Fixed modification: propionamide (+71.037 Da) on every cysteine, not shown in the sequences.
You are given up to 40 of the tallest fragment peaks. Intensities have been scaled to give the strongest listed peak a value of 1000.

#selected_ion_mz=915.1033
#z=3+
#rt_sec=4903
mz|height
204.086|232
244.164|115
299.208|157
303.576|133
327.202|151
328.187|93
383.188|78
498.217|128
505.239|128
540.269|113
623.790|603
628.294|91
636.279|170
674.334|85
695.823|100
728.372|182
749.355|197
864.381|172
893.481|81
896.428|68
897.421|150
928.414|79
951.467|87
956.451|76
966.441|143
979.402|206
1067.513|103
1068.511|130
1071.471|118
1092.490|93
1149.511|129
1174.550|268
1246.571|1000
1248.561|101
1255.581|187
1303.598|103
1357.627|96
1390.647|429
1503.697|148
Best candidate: VLDPNTQECLALEPGLDDIMENSR
Chance of being right: 0.99
Modified residues: only the fixed ones; Elemental formula: C114H187N31O43S2; Calculated mass: 2742.2840 Da; Share of listed intensity explained: 53%; Cleavages seen: 12 of 23; From protein: Angiotensin-converting enzyme 2 (ACE2, Q58DD0); Position in protein: 132-155; Precursor neutral mass: 2742.288 Da
Peak annotations: b3 = 328.187; int PGLD = 383.188; int PGLDD = 498.217; y4 = 505.239; y11++ = 623.790; y5 = 636.279; y6 = 749.355; y7 = 864.381; b8 = 897.421; y8 = 979.402; b9 = 1071.471; y9 = 1092.490; y10 = 1149.511; y11 = 1246.571; b11 = 1255.581; y12-H2O = 1357.627

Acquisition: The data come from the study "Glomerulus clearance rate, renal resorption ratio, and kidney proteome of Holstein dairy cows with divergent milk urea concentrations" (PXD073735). Species: Bos taurus. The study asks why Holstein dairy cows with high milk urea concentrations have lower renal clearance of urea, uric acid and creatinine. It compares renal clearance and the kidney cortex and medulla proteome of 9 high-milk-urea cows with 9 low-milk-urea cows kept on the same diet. Experimental condition: strain: German Holstein; material: kidney cortex and medulla; medium: total mixed ration, 15% crude protein. enzyme=trypsin. Measured on Q Exactive HF.